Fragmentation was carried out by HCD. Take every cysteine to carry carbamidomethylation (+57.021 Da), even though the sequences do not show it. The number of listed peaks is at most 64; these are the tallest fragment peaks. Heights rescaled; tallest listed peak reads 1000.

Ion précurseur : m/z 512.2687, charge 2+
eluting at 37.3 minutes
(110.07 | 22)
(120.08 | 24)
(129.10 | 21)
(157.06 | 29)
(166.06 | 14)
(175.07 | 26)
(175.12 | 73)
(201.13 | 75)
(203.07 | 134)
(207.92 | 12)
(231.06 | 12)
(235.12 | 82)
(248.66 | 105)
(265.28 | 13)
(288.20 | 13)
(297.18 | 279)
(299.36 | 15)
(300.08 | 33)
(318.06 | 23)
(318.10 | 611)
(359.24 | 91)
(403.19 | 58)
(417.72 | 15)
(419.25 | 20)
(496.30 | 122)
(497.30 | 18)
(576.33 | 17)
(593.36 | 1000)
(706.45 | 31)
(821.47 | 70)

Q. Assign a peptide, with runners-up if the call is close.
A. SDDIPHALR (prob. 0.99)

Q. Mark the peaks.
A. 593.36 [y5], 318.10 [b3], 297.18 [y5 2+], 203.07 [b2], 496.30 [y4], 248.66 [y4 2+], 359.24 [y3], 235.12 [int(PH)], 175.12 [y1], 821.47 [y7], 300.08 [b3-H2O], 706.45 [y6], 175.07 [a2], 110.07 [imm. H], 419.25 [int(IPHA)], 576.33 [y5-NH3], 288.20 [y2], 231.06 [int(DD)]

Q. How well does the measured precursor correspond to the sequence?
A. The error is +8.1 ppm relative to the theoretical m/z of 512.2645.

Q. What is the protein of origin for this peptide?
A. Eukaryotic translation initiation factor 3 subunit E (EIF3E, P60228), residues 63 to 71.

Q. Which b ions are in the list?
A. b2 and b3.